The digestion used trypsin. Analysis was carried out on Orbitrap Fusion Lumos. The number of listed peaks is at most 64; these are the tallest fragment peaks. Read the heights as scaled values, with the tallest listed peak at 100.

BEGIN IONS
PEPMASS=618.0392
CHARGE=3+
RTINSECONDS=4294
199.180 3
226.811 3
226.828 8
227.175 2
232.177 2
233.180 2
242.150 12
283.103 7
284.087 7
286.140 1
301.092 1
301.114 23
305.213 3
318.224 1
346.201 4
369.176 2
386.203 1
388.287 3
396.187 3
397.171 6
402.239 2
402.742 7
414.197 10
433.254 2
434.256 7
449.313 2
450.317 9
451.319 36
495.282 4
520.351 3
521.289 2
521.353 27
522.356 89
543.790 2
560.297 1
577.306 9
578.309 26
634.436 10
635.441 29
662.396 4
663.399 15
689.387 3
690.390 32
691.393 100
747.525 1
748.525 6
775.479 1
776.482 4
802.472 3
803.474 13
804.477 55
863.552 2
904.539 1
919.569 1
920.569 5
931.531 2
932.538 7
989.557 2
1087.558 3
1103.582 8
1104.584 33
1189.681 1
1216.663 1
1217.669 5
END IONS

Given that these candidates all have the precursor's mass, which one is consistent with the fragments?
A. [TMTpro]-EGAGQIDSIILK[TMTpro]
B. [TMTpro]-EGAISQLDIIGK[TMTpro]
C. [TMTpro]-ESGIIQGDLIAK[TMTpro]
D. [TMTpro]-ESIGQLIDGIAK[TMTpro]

[TMTpro]-ESGIIQGDLIAK[TMTpro], candidate C.

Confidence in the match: very high, 99%
Interpreted peaks: 691.393 -> b4, 522.356 -> y2, 804.477 -> b5, 451.319 -> y1, 1104.584 -> b8, 635.441 -> y3, 578.309 -> b3, 301.114 -> internal-QGD, 663.399 -> a4, 242.150 -> internal-IQ, 414.197 -> internal-IQGD, 434.256 -> b1, 932.538 -> b6, 748.525 -> y4, 920.569 -> y6, 1217.669 -> b9, 776.482 -> a5, 199.180 -> internal-II-CO, 305.213 -> tag ion, 1087.558 -> b8-NH3, 863.552 -> y5, 521.289 -> b2, 227.175 -> internal-II, 989.557 -> b7, 904.539 -> a6, 286.140 -> internal-GDL, 318.224 -> y3²⁺, 560.297 -> b3-H2O